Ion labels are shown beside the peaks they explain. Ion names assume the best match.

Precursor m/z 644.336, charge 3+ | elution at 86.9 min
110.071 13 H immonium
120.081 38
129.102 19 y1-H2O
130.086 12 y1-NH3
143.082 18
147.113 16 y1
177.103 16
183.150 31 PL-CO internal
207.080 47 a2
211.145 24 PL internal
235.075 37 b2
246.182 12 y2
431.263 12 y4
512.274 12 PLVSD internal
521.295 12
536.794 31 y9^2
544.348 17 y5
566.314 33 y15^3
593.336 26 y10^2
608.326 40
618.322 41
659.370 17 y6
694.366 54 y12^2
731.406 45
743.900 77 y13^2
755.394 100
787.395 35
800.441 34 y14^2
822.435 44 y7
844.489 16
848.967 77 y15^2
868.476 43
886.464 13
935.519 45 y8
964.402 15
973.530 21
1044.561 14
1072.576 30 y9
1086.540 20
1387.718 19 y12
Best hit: M(+15.99)SPLVSDLHLYDIANVK
Confidence in the match: very high
PTMs: oxidation on M1
Molecular formula: C86H139N21O27S
Matched intensity: 60%
Bonds covered: 13 of 16
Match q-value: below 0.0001
Observed mass: 1929.986 Da
Stretches of unproven order: M1-S2, S6-D7, A14-N15
Likely interfering peptide: ASGLKDSQVAEILNEISR (3+, m/z 644.01): 618.322 (y5) | 731.406 (y6) | 787.395 (b8) | 844.489 (y7) | 886.464 (b9) | 973.530 (y8) | 1086.540 (b11)

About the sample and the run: Sample origin: Lathyrus oleraceus. Recorded for this sample: material: chloroplast membrane fraction; extract: sucrose gradient membrane fraction, in-gel tryptic digest. The protease here was trypsin. Note that the instrument was Orbitrap Eclipse.